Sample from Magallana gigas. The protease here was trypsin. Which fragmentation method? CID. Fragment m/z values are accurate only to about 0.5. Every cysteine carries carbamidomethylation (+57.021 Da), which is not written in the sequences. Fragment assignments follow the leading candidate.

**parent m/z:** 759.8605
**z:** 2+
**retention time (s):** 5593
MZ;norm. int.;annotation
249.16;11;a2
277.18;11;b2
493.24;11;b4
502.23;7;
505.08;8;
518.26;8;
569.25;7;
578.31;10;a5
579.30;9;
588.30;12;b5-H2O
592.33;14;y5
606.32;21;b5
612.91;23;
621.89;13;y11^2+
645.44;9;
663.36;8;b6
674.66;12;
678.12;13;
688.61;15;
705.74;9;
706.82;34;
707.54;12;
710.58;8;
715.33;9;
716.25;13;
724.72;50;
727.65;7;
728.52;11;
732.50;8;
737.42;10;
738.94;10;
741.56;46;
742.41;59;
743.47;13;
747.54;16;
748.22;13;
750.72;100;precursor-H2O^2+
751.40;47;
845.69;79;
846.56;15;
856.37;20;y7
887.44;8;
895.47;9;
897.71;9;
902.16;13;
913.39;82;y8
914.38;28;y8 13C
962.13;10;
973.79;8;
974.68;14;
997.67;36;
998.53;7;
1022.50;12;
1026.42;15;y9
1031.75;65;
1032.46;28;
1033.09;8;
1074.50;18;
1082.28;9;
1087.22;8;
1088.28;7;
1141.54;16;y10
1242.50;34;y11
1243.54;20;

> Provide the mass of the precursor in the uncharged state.
1517.706 Da. Working: subtract the proton mass 1.00728 from the m/z, then multiply by 2.

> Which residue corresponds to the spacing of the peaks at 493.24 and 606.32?
Peak-to-peak difference 113.08; matches leucine or isoleucine (L/I), residue mass 113.08.

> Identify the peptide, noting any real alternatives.
YLTDLGTYNAMEK
Probability: 0.99
Next best: none

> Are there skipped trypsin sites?
No missed sites.